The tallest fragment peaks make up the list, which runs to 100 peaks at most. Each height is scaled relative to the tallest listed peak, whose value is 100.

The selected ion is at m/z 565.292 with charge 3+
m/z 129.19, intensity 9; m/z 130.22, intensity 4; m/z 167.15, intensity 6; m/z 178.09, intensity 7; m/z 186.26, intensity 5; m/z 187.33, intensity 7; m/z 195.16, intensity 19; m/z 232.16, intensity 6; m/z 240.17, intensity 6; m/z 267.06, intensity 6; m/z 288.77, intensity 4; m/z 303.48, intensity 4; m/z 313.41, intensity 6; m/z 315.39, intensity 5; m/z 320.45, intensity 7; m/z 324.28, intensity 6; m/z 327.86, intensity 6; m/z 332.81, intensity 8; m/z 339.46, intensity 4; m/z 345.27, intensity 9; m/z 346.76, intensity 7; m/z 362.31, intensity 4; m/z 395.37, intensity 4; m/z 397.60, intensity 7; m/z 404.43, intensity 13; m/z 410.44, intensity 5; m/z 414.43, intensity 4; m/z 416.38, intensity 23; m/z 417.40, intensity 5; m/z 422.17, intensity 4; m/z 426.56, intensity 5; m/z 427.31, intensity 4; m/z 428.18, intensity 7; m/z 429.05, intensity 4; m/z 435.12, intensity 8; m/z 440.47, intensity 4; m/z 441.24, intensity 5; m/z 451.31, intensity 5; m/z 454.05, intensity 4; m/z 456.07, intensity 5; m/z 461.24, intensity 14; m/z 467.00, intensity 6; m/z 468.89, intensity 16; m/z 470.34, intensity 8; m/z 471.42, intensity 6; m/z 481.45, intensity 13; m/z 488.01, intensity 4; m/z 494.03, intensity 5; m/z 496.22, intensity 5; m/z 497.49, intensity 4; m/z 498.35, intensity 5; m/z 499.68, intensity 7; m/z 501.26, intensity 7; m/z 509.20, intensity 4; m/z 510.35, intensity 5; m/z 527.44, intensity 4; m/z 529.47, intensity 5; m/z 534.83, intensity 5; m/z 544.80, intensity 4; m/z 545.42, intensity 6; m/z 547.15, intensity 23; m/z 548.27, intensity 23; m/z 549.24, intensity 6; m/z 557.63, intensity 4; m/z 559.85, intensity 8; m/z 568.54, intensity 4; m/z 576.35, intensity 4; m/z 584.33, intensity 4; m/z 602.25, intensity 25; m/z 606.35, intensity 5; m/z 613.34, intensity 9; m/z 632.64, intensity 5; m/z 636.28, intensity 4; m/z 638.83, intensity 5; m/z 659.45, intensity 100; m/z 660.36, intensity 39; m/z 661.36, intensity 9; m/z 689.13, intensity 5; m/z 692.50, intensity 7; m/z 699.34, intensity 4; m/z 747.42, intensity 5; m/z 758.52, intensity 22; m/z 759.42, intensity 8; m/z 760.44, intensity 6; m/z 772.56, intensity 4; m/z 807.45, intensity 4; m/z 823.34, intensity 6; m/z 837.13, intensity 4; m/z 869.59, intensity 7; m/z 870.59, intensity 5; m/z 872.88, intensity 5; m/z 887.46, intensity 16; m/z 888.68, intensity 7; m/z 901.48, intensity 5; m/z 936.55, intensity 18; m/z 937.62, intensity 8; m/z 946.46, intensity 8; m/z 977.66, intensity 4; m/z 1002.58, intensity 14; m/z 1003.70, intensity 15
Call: YGRSEVNVPGSSSKAR
Estimated confidence: 60%
What each peak is: 461.24 y4+, 548.27 y5+, 549.24 y5+ iso1, 659.45 y13++, 887.46 b8-H2O+, 1002.58 y10+ or b9+

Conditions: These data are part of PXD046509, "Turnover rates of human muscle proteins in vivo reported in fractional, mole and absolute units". Material from Homo sapiens was analysed. The sample: material: vastus lateralis muscle; clinical group: healthy, physically active; treatment: daily deuterium oxide (D2O) intake; time: day 8 of D2O intake. The sample was digested using trypsin. The peptide ions were fragmented by HCD; the mass spectrometer was Q Exactive HF. Fragment masses are of low resolution, good to about 0.5 m/z.